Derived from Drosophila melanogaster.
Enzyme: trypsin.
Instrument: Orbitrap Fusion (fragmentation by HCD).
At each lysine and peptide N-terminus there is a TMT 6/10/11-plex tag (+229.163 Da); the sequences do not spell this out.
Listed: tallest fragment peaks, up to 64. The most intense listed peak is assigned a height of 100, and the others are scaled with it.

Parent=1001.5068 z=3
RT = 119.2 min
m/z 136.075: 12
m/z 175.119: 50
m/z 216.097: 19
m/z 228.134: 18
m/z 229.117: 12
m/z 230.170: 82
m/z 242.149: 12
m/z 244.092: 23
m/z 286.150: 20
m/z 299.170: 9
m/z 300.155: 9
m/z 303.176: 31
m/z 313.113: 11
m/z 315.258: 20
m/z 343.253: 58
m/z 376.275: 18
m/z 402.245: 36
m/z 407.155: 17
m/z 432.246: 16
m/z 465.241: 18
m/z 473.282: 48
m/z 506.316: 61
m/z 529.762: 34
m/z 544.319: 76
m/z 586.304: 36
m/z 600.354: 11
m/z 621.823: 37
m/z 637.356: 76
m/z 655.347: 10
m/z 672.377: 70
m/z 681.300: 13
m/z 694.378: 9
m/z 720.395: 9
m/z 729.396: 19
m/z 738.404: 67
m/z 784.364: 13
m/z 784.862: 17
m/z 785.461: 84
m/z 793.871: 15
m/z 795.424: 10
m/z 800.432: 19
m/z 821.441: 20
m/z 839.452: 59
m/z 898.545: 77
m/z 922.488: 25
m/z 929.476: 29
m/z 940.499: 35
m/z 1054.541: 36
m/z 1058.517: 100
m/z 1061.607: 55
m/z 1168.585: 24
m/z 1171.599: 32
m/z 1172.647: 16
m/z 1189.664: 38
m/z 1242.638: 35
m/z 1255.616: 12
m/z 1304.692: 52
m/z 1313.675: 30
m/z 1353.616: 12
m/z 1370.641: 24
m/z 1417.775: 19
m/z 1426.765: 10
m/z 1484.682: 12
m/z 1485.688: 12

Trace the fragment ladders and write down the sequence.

Precursor m/z 1001.5068, charge 3+, neutral mass 3001.499 Da.

Stepping through the y ions from the C-terminus, beginning from water plus a proton (19.018):
y1 175.119: +156.101 = R
y2 303.176: +128.057 = Q
y3 402.245: +99.069 = V
y4 473.282: +71.037 = A
y5 544.319: +71.037 = A
y6 672.377: +128.058 = Q
y7 785.461: +113.084 = L/I
y8 898.545: +113.084 = L/I
y9 1061.607: +163.062 = Y
y10 1189.664: +128.057 = Q
y11 1304.692: +115.028 = D
y12 1417.775: +113.083 = L/I
The gap from the last y ion to the whole peptide (MH+) is 1584.73, which corresponds to a gap, not read here

b-ion series, N-terminus onward, starting at 1.007 (a proton):
b1 343.253: +342.246 = L/I with the terminal +229.16
b2 506.316: +163.063 = Y
b3 637.356: +131.040 = M
b4 738.404: +101.048 = T
b5 839.452: +101.048 = T
b6 940.499: +101.047 = T
b7 1054.541: +114.042 = N
b8 1168.585: +114.044 = N
b9 1255.616: +87.031 = S
b10 1370.641: +115.025 = D
b11 1484.682: +114.041 = N

Joining the ladders at b 1484.682 and y 1417.775: 101.06 = T

The spectrum matches IYMTTTNNSDNTLDQYLLQAAVQR, whose calculated mass is 3001.502 Da. The ladders do not distinguish L from I.

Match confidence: very high, 99%
Fragment assignments: imm(Y) (136.075), y1 (175.119), internal TN (216.097), internal VQ (228.134), internal LD (229.117), intact tag (230.170), internal LQ (242.149), internal DQ (244.092), y2-NH3 (286.150), internal AVQ (299.170), y2 (303.176), a1 (315.258), b1 (343.253), y3 (402.245), internal DQY (407.155), y4 (473.282), b2 (506.316), y5 (544.319), b3 (637.356), y6-NH3 (655.347), y6 (672.377), b4-H2O (720.395), b4 (738.404), y7 (785.461), b5-H2O (821.441), b5 (839.452), y8 (898.545), b6-H2O (922.488), b6 (940.499), b7 (1054.541), y9 (1061.607), b8 (1168.585), y10-NH3 (1172.647), y10 (1189.664), b9 (1255.616), y11 (1304.692), b10-NH3 (1353.616), b10 (1370.641), y12 (1417.775), b11 (1484.682), b11 isotope (1485.688)